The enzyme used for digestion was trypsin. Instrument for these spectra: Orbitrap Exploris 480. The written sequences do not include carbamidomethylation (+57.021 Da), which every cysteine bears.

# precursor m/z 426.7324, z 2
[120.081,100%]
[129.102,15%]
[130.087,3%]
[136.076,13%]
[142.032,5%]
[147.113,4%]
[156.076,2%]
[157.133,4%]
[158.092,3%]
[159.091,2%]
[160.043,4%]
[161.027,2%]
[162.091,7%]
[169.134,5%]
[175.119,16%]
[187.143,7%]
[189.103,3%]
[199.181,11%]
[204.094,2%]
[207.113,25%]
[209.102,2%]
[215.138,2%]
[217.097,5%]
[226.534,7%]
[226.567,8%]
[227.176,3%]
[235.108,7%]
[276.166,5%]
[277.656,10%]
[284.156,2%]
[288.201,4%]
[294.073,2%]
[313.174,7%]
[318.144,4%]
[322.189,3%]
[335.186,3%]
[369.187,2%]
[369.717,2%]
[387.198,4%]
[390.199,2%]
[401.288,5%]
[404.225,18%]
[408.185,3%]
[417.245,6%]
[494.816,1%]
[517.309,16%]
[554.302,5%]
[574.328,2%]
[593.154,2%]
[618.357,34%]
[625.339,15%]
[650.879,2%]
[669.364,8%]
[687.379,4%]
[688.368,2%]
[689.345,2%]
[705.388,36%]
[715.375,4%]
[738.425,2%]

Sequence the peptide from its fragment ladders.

In neutral form, the 2+ precursor at m/z 426.7324 has a mass of 851.450 Da.

y-ion series, C-terminus onward, starting at 19.018 (water plus a proton):
y1 175.119: +156.101 = R
y2 276.166: +101.047 = T
y3 404.225: +128.059 = Q
y4 517.309: +113.084 = L/I
y5 618.357: +101.048 = T
y6 705.388: +87.031 = S
Final y -> MH+: 147.07 = F

We match the spectrum to FSTIQTR, calculated mass 851.450 Da. The ladders do not distinguish L from I.

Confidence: near certain, 99%
Peaks accounted for: 120.081 -> imm(F), 158.092 -> y1-NH3, 175.119 -> y1, 187.143 -> internal TI-CO, 207.113 -> a2, 215.138 -> internal TI, 217.097 -> b2-H2O, 235.108 -> b2, 276.166 -> y2, 318.144 -> b3-H2O, 387.198 -> y3-NH3, 404.225 -> y3, 517.309 -> y4, 618.357 -> y5, 687.379 -> y6-H2O, 688.368 -> y6-NH3, 705.388 -> y6